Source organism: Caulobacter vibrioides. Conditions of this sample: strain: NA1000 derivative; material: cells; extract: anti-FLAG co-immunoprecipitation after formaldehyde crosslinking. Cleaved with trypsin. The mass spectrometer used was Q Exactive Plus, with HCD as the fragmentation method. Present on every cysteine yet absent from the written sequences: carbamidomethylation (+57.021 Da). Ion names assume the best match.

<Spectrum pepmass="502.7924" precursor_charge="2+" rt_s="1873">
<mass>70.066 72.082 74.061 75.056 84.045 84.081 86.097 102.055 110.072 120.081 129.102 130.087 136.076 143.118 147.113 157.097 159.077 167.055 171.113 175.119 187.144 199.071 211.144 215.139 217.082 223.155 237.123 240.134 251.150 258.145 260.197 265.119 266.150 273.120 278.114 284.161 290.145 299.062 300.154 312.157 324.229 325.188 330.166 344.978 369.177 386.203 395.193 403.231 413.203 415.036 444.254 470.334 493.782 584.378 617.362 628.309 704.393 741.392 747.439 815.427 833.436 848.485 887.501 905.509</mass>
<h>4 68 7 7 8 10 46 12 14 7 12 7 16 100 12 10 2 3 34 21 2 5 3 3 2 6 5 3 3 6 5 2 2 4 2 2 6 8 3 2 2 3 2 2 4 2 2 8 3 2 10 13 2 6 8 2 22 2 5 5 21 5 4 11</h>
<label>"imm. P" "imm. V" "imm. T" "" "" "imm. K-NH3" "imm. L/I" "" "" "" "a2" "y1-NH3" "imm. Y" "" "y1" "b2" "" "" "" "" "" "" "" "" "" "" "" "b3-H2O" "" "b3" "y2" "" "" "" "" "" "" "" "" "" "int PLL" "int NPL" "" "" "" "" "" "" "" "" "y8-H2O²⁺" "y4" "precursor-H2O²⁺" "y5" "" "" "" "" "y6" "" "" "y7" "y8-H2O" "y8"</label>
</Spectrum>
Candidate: VGTYNPLLK
Estimated confidence: 99%
Error: +0.0 ppm; Explained intensity: 43%; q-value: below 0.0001; Source protein: Small ribosomal subunit protein bS16 (rpsP, B8GVS9); Organism: Caulobacter vibrioides; Order not fixed by the main ion series: P6-L7